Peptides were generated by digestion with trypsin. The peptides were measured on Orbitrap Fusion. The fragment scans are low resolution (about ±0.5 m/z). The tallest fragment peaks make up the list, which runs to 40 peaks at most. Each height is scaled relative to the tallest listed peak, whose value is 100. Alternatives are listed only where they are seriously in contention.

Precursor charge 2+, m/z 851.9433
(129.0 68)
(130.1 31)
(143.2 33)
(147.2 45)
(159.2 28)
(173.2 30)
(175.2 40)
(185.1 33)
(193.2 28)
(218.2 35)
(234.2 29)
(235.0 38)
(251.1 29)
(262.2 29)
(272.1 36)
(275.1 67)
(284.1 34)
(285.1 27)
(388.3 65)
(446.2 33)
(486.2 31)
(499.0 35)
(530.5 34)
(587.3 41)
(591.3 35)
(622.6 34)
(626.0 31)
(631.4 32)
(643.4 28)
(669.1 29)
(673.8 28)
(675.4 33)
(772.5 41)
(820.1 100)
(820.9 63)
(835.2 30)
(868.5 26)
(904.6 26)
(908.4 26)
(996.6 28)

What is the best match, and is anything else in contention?
RDVNAIM[Oxidation]DEIAAIGAK [99%]

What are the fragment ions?
- y1, 147.2
- y2, 218.2
- b2, 272.1
- y3, 275.1
- y4, 388.3
- y6, 530.5
- b10^2, 587.3
- y7, 643.4
- y8, 772.5

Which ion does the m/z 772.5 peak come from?
Ion y8 is the peak at m/z 772.5: the last 8 residues (EIAAIGAK), charge 1+.

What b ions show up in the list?
b2 and b10.

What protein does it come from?
ATP phosphoribosyltransferase (hisG, A0QZX1), residues 261 to 276.